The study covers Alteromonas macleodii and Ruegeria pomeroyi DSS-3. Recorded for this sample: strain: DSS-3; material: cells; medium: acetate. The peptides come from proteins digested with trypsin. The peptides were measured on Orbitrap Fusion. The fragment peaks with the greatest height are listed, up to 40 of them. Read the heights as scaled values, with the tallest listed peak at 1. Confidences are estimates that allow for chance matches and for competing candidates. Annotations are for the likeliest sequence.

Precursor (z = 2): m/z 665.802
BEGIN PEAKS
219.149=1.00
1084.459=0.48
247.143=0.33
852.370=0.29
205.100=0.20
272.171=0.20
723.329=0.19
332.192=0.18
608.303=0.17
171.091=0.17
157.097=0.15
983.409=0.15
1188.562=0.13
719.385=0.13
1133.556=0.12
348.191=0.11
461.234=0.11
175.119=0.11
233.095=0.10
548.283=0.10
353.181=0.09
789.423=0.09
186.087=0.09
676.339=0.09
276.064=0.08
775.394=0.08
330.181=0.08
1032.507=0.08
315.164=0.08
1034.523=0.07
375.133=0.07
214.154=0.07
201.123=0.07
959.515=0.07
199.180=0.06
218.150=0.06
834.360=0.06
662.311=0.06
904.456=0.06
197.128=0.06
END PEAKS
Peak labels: [(219.149, "a(2)"), (1084.459, "y(9)"), (247.143, "b(2)"), (852.370, "y(7)"), (205.100, "TM-CO internal"), (723.329, "y(6)"), (332.192, "y(3)"), (608.303, "y(5)"), (983.409, "y(8)"), (348.191, "b(3)"), (461.234, "y(4)"), (233.095, "TM internal"), (186.087, "NA internal"), (330.181, "b(3)-H2O"), (315.164, "y(3)-NH3"), (201.123, "y(2)-NH3"), (218.150, "y(2)"), (834.360, "y(7)-H2O")]
ID: FVTMEDFENAK
Conf.: firm
Modifications: none
Formula: C59H87N13O20S
Theoretical neutral mass: 1329.5911 Da
Share of listed intensity explained: 64%
Cleavages seen: 8 of 10
From protein: ATP-dependent zinc metalloprotease FtsH (ftsH, Q5LNU8)
Position in protein: 383-393
Species: Ruegeria pomeroyi